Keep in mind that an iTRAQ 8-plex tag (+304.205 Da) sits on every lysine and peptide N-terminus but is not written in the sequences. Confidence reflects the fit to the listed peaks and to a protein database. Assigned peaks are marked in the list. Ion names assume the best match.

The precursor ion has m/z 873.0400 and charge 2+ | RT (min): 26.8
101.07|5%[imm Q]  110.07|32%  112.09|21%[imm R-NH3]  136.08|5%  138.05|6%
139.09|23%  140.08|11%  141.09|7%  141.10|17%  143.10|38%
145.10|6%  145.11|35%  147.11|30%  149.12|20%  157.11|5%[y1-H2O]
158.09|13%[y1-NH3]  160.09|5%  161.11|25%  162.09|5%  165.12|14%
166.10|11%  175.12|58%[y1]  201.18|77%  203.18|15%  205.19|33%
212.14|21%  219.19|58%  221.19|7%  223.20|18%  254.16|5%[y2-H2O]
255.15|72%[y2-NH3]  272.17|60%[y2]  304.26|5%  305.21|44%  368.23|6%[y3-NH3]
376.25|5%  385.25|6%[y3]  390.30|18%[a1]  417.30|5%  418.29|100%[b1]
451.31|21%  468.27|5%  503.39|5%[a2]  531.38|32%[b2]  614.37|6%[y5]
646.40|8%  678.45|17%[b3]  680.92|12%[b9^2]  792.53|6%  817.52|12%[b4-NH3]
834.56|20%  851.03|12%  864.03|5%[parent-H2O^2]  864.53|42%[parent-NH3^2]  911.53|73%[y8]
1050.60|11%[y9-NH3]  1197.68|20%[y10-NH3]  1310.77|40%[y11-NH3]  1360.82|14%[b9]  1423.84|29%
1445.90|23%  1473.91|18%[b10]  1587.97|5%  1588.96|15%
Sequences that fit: {"ILFRPVTTQLPR": "99%"}
PTMs: only the fixed ones
Formula: C74[13C]7H137N22[15N]O19
Calculated monoisotopic mass: 1744.0666 Da
Precursor mass error: -0.7 ppm
Bond coverage: 8 of 11
Protein: Prohibitin (A0A3Q1FWQ2)
Protein positions: 93-104
Protein's organism: Acanthochromis polyacanthus
Neutral mass: 1744.065 Da

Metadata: Sample source (organism): Acanthochromis polyacanthus. The sample: material: whole brain; time: juvenile, 5 weeks old; extract: protein, tryptic peptides, SCX fractionated; mixed channels: control and elevated CO2 (short-term, long-term, inter-generational) for sensitive and tolerant parental phenotypes. The digestion used trypsin. Which instrument? Q Exactive HF.